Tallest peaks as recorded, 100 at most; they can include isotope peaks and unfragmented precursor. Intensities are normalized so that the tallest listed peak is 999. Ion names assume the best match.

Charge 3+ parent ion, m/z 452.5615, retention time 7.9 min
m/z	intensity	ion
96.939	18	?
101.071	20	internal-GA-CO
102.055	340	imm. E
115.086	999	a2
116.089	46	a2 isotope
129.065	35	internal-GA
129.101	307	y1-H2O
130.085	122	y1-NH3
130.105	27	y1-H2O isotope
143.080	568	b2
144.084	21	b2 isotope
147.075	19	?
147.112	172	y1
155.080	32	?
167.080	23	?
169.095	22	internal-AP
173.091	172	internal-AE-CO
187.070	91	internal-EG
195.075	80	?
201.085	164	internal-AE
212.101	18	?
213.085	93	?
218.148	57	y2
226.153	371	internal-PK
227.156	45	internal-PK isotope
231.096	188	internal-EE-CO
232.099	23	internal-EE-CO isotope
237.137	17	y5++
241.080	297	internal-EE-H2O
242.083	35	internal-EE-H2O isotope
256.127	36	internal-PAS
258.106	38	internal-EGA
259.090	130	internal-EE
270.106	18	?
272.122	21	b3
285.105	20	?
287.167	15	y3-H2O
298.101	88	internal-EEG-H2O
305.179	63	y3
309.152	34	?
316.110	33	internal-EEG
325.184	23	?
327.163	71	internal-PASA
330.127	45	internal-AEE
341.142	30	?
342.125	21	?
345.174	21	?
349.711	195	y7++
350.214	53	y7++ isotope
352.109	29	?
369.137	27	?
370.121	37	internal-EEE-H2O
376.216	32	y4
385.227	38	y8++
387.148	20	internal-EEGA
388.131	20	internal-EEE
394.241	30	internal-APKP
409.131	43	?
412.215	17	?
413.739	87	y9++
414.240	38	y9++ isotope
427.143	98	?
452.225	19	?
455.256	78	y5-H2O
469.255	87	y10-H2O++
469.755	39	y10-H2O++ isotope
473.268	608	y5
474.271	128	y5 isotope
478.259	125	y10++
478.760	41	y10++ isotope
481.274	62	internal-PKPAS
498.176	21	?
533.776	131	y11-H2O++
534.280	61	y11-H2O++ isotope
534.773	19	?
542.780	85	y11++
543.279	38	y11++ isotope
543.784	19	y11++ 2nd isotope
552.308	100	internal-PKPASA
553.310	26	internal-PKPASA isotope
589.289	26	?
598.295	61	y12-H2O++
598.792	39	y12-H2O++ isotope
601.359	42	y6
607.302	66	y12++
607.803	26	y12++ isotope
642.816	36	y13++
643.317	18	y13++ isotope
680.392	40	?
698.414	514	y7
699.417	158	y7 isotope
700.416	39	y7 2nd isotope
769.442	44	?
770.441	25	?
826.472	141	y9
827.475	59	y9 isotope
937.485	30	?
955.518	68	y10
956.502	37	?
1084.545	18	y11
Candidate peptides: {"AAEEEGAPKPASAK": "99%"}
Molecular formula: C57H94N16O22 | Calculated monoisotopic mass: 1354.6729 Da | Precursor mass error: -7.5 ppm | Bond coverage: 13 of 13 | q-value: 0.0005 | Source protein: Uncharacterized protein (NITMOv2_1336, A0A0K2GA63) | Protein positions: 77-90 | Precursor neutral mass: 1354.663 Da | Residues whose order the peaks leave open: none

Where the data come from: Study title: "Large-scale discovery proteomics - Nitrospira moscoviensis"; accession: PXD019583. Source organism: Nitrospira moscoviensis. The sample: run type: fraction series; strain: M-1; genome: NZ_CP011801.1; material: cells; medium: NOB mineral salts medium with nitrite; setting: membrane bioreactor, steady state; extract: soluble protein fraction, high pH reversed-phase fractionated; fraction: high pH fraction 1. Digestion of the proteins employed trypsin. Instrument: Q Exactive.